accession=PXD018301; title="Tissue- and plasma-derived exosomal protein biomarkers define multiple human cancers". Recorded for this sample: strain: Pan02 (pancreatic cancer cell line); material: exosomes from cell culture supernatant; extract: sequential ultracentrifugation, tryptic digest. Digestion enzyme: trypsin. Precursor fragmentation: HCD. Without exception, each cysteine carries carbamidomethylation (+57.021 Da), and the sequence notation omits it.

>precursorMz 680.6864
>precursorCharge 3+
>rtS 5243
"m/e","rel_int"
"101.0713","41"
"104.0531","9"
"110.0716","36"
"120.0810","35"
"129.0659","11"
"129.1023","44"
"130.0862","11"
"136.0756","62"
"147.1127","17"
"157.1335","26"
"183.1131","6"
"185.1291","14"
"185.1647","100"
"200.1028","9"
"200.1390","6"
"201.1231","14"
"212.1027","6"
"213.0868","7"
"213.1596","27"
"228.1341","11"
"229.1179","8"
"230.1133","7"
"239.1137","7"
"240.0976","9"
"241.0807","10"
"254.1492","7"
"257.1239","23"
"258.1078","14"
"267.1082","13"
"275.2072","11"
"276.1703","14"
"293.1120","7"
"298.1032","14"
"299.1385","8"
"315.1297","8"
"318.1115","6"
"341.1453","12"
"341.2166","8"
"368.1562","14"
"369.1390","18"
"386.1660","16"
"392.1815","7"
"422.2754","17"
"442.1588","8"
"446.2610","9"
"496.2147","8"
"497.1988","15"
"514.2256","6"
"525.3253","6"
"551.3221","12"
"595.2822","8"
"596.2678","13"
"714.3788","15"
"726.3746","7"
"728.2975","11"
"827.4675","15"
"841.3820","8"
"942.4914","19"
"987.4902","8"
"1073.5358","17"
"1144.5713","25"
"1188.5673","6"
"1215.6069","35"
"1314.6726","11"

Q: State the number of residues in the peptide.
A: 18 residues in total.

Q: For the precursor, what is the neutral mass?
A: The value is 2039.037 Da, the product of (m/z − 1.00728) and 3.

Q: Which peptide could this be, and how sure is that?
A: LVQEGAQVAAMDLYEFKK
Confidence: 99%

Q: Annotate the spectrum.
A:
a2	185.1647
immonium Y	136.0756
y1-H2O	129.1023
immonium Q	101.0713
immonium F	120.0810
y10	1215.6069
b2	213.1596
y9	1144.5713
int(GAQ)	257.1239
y7	942.4914
y1	147.1127
y8	1073.5358
y3	422.2754
int(QEGA)	386.1660
y6	827.4675
y5	714.3788
int(QE)	258.1078
int(DL-CO)	201.1231
int(FK)	276.1703
y4	551.3221
y1-NH3	130.0862
int(GA)	129.0659
y11	1314.6726
y2	275.2072
int(VQ)	228.1341
immonium M	104.0531
int(QE-H2O)	240.0976
int(AQ)	200.1028
int(DL)	229.1179
b3	341.2166
int(QEG)	315.1297
int(YE)	293.1120
b7	726.3746
int(QE-CO)	230.1133
int(DLY)	392.1815
int(VQ-CO)	200.1390
int(AMD)	318.1115

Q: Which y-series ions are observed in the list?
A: y1, y2, y3, y4, y5, y6, y7, y8, y9, y10 and y11.

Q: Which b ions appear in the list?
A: b2, b3 and b7.

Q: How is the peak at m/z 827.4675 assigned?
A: Assignment for m/z 827.4675: y6, i.e. the last 6 residues (LYEFKK), charge 1+.